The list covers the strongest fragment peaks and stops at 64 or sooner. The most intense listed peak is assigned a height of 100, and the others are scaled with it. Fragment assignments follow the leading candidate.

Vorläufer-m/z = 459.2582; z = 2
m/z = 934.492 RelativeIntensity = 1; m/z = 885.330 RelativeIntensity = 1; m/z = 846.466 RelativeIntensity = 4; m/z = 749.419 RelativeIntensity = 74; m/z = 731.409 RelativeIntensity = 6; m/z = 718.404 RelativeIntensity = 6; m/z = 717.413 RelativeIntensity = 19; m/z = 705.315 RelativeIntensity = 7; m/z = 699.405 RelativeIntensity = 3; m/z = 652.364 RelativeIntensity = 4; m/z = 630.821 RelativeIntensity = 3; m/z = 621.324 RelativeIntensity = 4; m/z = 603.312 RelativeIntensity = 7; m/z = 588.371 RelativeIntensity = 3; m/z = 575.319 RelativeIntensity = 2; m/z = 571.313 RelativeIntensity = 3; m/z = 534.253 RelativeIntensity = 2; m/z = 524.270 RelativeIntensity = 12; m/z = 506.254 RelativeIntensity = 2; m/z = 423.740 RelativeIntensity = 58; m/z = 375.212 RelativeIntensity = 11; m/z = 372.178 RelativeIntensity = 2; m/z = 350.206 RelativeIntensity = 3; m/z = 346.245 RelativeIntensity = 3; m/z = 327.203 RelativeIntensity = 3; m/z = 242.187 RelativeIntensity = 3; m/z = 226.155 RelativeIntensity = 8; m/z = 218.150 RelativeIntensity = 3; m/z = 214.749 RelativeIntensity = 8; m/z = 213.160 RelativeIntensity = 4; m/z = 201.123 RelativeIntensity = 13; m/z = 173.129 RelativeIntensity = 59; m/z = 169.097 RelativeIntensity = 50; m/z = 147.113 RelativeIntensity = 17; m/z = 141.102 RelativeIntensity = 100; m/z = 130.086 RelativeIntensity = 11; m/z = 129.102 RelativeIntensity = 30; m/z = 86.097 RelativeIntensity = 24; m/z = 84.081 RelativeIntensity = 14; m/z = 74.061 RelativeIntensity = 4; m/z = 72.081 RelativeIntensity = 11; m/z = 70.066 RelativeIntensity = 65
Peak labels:
- 147.113: y1
- 524.270: y4
- 652.364: y5
- 749.419: y6
- 375.212: y6²⁺
- 846.466: y7
- 423.740: y7²⁺
- 169.097: b2
- 129.102: y1-H2O
- 130.086: y1-NH3
- 506.254: y4-H2O
- 731.409: y6-H2O
- 141.102: a2
- 226.155: internal-PK
- 327.203: internal-PKT
- 603.312: internal-PKTFE
- 70.066: immonium P
- 74.061: immonium T
- 84.081: immonium K-NH3
Plausible peptides:
1) APPKTFEK (confidence 99%)
Molecular formula: C43H68N10O12 | Monoisotopic mass: 916.5018 Da | Mass error: +0.0 ppm | From protein: DNA topoisomerase 1 (Top1, Q04750) | Location: 637-644 | Measured neutral mass: 916.502 Da | Order taken from the database: T5-E7

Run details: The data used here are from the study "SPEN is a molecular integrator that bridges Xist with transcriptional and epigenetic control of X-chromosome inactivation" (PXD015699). The sample was taken from Mus musculus. Recorded for this sample: material: nuclear extract; extract: GFP-trap immunoprecipitate. The digestion used trypsin. MS instrument: Q Exactive HF-X | fragmentation: HCD.